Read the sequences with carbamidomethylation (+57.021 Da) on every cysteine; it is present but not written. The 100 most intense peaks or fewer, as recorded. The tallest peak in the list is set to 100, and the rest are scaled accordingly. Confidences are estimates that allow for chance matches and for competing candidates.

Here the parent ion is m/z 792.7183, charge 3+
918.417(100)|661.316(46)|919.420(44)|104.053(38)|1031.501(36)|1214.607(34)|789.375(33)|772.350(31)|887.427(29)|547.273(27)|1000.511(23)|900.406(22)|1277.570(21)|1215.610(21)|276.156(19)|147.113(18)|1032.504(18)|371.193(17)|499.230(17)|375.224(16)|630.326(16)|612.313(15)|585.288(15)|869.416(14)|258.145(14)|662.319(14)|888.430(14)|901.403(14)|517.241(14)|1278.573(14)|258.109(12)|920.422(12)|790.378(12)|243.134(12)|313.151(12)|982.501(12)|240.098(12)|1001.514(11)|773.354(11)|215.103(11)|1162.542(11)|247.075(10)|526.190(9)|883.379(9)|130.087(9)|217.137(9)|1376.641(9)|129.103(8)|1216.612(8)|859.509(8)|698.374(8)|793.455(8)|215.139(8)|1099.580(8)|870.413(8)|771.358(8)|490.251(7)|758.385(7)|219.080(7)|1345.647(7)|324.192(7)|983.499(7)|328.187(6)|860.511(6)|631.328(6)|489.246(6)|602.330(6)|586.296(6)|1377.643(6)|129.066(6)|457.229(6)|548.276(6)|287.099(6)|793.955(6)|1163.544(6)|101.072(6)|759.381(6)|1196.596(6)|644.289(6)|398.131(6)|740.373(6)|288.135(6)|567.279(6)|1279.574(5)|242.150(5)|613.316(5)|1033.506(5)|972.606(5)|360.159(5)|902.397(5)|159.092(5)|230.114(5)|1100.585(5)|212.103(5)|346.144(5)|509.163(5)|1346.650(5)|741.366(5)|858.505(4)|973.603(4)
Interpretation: AGTTWIQEIVDMIEQNGDVEK
Conf.: 0.99
Formula: C102H162N26O37S
Error: +0.7 ppm
Bonds covered: 18 of 20
Taxon: Homo sapiens
Peaks accounted for:
918.417 → y(8)
661.316 → y(6)
919.420 → y(8)+i
104.053 → imm(M)
1031.501 → y(9)
1214.607 → b(11)
789.375 → y(7)
772.350 → y(7)-NH3
887.427 → b(8)
547.273 → y(5)
1000.511 → b(9)
900.406 → y(8)-H2O
1277.570 → y(11)
1215.610 → b(11)+i
276.156 → y(2)
147.113 → y(1)
1032.504 → y(9)+i
371.193 → internal IQE
499.230 → b(5)-H2O
375.224 → y(3)
630.326 → b(6)
612.313 → b(6)-H2O
869.416 → b(8)-H2O
258.145 → y(2)-H2O
662.319 → y(6)+i
888.430 → b(8)+i
901.403 → y(8)-H2O+i
517.241 → b(5)
1278.573 → y(11)+i
258.109 → internal QE
920.422 → y(8)+2i
790.378 → y(7)+i
243.134 → internal EI
313.151 → b(4)-H2O
982.501 → b(9)-H2O
240.098 → internal QE-H2O
1001.514 → b(9)+i
773.354 → y(7)-NH3+i
215.103 → internal VD
1162.542 → y(10)
247.075 → internal DM
130.087 → y(1)-NH3
1376.641 → y(12)
129.103 → y(1)-H2O
1216.612 → b(11)+2i
215.139 → internal EI-CO
1099.580 → b(10)
870.413 → b(8)-H2O+i
771.358 → y(7)-H2O
490.251 → y(4)
758.385 → b(7)
219.080 → internal DM-CO
1345.647 → b(12)
983.499 → b(9)-H2O+i
328.187 → internal IVD
631.328 → b(6)+i
489.246 → a(5)
602.330 → a(6)
1377.643 → y(12)+i
129.066 → b(2)
457.229 → internal EIVD
548.276 → y(5)+i
287.099 → internal NGD
1163.544 → y(10)+i
101.072 → a(2)
759.381 → b(7)+i
1196.596 → b(11)-H2O
644.289 → y(6)-NH3
740.373 → b(7)-H2O
288.135 → internal TW
1279.574 → y(11)+2i
242.150 → internal IQ
613.316 → b(6)-H2O+i
1033.506 → y(9)+2i
360.159 → internal DMI
159.092 → imm(W)
230.114 → b(3)
1100.585 → b(10)+i
212.103 → b(3)-H2O
346.144 → internal VDM
1346.650 → b(12)+i

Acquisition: The analysed material came from Homo sapiens. The sample: material: kidney tissue; method: LC-MS/MS, Q Exactive HF. enzyme=trypsin. The data were collected using HCD fragmentation.